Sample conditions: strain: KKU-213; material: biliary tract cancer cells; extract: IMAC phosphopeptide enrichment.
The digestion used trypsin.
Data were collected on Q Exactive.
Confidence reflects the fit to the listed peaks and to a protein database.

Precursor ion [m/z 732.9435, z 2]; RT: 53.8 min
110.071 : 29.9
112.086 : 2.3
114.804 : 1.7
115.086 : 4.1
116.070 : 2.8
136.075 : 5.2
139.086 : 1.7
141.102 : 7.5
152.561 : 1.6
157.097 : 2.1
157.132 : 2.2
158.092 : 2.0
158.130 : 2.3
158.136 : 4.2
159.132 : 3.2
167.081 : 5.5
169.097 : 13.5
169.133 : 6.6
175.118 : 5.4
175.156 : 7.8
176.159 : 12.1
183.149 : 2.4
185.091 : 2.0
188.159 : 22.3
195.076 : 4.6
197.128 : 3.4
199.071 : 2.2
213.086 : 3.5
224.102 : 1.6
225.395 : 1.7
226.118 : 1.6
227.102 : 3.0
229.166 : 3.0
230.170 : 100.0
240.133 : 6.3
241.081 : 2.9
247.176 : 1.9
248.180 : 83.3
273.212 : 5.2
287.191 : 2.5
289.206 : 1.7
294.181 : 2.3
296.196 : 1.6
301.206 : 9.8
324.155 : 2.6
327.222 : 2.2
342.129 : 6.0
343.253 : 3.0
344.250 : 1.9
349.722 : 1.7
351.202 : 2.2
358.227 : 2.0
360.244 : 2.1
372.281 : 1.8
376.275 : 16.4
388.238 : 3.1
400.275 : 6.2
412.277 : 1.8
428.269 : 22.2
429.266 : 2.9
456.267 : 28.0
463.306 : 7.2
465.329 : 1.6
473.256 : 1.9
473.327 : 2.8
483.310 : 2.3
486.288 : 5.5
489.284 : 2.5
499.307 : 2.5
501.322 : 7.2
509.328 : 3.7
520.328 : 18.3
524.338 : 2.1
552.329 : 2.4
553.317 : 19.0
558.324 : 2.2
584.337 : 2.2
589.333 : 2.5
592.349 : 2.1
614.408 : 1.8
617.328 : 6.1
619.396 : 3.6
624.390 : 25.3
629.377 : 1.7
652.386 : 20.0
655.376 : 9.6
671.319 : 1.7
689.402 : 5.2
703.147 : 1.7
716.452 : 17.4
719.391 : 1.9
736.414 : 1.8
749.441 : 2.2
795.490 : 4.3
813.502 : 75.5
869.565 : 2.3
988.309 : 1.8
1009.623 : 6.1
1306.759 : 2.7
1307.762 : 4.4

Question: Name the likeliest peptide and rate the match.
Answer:
1. (tmt)-PEPVPPVGSK(tmt): 99%

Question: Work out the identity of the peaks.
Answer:
230.170,tag ion
294.181,int. PVP
327.222,b1+
349.722,y5-H2O++
351.202,int. PPVG
376.275,y1+
428.269,a2+
456.267,b2+
463.306,y2+
520.328,y3+
553.317,b3+
619.396,y4+
624.390,a4+
652.386,b4+
716.452,y5+
749.441,b5+
795.490,y6-H2O+
813.502,y6+
1009.623,y8+

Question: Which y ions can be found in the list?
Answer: y1, y2, y3, y4, y5, y6 and y8.

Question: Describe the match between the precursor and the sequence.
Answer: -2.0 ppm, based on a calculated m/z of 732.9450.